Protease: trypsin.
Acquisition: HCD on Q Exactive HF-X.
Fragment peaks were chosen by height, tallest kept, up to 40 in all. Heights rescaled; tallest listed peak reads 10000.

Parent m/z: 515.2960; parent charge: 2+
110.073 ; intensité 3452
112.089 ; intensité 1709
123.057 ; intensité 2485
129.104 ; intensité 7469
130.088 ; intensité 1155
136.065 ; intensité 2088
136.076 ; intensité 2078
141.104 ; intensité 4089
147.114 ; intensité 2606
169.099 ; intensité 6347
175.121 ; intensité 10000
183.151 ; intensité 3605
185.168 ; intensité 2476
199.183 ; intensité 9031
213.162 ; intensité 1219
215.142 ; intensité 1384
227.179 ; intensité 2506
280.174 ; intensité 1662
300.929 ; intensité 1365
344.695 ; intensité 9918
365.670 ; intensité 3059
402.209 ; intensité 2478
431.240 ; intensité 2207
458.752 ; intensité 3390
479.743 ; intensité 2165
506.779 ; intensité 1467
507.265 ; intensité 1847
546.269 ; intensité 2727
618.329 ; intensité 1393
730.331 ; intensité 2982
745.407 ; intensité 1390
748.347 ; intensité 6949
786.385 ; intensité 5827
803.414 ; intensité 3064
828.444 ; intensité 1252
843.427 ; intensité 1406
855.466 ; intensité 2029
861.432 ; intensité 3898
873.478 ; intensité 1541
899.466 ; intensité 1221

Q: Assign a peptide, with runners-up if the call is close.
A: LIDEEVRR [secure]

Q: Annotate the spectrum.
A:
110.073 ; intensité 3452 [?]
112.089 ; intensité 1709 [imm R-NH3]
123.057 ; intensité 2485 [?]
129.104 ; intensité 7469 [?]
130.088 ; intensité 1155 [?]
136.065 ; intensité 2088 [?]
136.076 ; intensité 2078 [?]
141.104 ; intensité 4089 [?]
147.114 ; intensité 2606 [?]
169.099 ; intensité 6347 [?]
175.121 ; intensité 10000 [y1]
183.151 ; intensité 3605 [?]
185.168 ; intensité 2476 [?]
199.183 ; intensité 9031 [a2]
213.162 ; intensité 1219 [?]
215.142 ; intensité 1384 [?]
227.179 ; intensité 2506 [b2]
280.174 ; intensité 1662 [y4^2+]
300.929 ; intensité 1365 [?]
344.695 ; intensité 9918 [y5^2+]
365.670 ; intensité 3059 [?]
402.209 ; intensité 2478 [y6^2+]
431.240 ; intensité 2207 [?]
458.752 ; intensité 3390 [y7^2+]
479.743 ; intensité 2165 [?]
506.779 ; intensité 1467 [p-NH3^2+]
507.265 ; intensité 1847 [?]
546.269 ; intensité 2727 [?]
618.329 ; intensité 1393 [?]
730.331 ; intensité 2982 [?]
745.407 ; intensité 1390 [?]
748.347 ; intensité 6949 [?]
786.385 ; intensité 5827 [y6-NH3]
803.414 ; intensité 3064 [y6]
828.444 ; intensité 1252 [?]
843.427 ; intensité 1406 [?]
855.466 ; intensité 2029 [b7]
861.432 ; intensité 3898 [?]
873.478 ; intensité 1541 [?]
899.466 ; intensité 1221 [y7-NH3]

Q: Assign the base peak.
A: It is y1 at m/z 175.121: the last residue (R), charge 1+.

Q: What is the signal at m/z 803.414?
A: m/z 803.414 = y6; the last 6 residues (DEEVRR), charge 1+.

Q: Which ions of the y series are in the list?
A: y1, y4, y5, y6 and y7.